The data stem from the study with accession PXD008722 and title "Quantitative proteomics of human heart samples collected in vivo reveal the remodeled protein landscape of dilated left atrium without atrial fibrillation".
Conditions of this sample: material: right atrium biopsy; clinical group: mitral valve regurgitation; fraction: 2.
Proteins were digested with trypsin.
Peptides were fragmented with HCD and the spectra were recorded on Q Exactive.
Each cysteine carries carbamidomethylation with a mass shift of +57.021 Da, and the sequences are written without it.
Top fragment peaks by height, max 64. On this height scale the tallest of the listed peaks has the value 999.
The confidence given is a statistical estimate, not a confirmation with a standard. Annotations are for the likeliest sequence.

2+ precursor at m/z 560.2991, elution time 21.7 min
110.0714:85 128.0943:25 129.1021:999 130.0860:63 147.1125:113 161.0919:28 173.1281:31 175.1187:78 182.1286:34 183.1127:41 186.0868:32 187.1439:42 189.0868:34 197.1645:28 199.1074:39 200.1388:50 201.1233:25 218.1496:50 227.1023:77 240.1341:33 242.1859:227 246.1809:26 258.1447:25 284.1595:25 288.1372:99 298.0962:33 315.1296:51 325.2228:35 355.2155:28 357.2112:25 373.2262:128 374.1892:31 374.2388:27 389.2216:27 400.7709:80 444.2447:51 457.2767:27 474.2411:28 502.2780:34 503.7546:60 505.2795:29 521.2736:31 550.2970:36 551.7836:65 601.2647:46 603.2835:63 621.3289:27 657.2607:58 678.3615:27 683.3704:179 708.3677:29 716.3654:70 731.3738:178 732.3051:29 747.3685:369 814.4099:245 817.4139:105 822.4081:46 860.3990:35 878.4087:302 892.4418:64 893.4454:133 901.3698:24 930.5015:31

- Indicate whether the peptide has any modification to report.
  Yes. Modification(s): oxidation on M6.

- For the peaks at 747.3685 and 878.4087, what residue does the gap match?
  The residue mass of methionine (M) is 131.0405, which matches the gap of 131.0402.

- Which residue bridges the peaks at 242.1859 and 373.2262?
  That is a gap of 131.0403, so it matches methionine (M) (residue mass 131.0405).

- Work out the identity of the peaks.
  147.1125 y1
374.2388 y3
521.2736 y4
747.3685 y6
374.1892 y6++
878.4087 y7
503.7546 y8++
242.1859 b2
373.2262 b3
860.3990 b7
129.1021 y1-H2O
130.0860 y1-NH3
357.2112 y3-NH3
457.2767 y4-CH4SO
683.3704 y6-CH4SO
814.4099 y7-CH4SO
355.2155 b3-H2O
551.7836 precursor-NH3++
601.2647 internal-PEM[Oxidation]NI

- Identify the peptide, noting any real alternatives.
  * LKMPEM[Oxidation]NIK | very strong